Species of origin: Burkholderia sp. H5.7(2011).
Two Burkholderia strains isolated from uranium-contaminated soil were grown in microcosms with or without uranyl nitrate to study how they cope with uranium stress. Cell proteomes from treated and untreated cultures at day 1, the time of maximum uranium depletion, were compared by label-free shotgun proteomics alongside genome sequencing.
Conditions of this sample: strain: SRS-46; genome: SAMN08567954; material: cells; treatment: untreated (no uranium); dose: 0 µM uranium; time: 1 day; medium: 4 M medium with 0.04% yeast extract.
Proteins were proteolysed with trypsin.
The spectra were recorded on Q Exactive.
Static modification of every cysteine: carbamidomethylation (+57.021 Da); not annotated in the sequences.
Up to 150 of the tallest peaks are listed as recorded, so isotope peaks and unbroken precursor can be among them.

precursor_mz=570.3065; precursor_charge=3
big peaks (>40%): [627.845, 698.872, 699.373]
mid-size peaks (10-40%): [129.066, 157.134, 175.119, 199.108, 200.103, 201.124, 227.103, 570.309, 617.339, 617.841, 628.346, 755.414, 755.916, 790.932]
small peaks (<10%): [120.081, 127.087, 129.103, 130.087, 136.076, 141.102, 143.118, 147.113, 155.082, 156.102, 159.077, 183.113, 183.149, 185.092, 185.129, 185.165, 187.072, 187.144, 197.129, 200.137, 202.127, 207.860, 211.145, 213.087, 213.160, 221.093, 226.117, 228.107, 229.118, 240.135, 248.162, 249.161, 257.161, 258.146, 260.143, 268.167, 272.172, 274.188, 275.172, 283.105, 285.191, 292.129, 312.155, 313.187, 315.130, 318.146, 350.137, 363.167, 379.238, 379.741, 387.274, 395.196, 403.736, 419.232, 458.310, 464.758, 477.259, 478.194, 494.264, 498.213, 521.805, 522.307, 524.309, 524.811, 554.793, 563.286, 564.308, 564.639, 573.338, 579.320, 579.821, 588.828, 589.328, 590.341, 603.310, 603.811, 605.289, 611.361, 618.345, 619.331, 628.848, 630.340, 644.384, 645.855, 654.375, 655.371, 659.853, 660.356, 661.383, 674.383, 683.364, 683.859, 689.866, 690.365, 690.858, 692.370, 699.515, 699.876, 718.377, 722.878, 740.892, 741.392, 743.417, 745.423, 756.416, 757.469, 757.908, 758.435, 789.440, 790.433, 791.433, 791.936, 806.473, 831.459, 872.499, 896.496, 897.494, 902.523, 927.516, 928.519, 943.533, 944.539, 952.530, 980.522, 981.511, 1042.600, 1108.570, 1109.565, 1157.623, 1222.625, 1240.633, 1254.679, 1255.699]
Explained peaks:
  175.119 y1 +R
  403.736 y6^2
  524.309 y8^2 +QI
  588.828 y9^2 +E
  617.339 y10^2 +G
  698.872 y11^2 +Y
  755.414 y12^2 +I
  790.932 y13^2 +A
  129.066 b2 +GA
  200.103 b3 +A
  313.187 b4 +I
  477.259 y3-NH3
  590.341 y4-NH3
  661.383 y5-NH3
  789.440 y6-NH3
  902.523 y7-NH3
  689.866 y11-H2O^2
  690.365 y11-NH3^2
  285.191 a4
  564.308 precursor-H2O^3
  570.309 precursor^3
  157.134 int(AI-CO)
  159.077 int(GE-CO)
  185.129 int(AI)
  187.072 int(GE)
  221.093 int(YG)
  315.130 int(GEQ)
  350.137 int(YGE)
  419.232 int(AAIY)
  478.194 int(YGEQ)
  136.076 Y immonium
  524.811 y8^2 M+1
  564.639 precursor-H2O^3 M+1
  589.328 y9^2 M+1
  617.841 y10^2 M+1
  618.345 y10^2 M+2
  699.373 y11^2 M+1
  699.876 y11^2 M+2
  755.916 y12^2 M+1
  756.416 y12^2 M+2
  791.433 y13^2 M+1
  791.936 y13^2 M+2
Rank 1: GAAIYGEQIQALYRR
Confidence in the match: secure
Modifications: none
Monoisotopic mass: 1707.9057 Da
Bond coverage: 8 of 14
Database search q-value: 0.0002
Observed mass: 1707.898 Da
Order taken from the database: G1-A2, Q8-I9, Q10-R14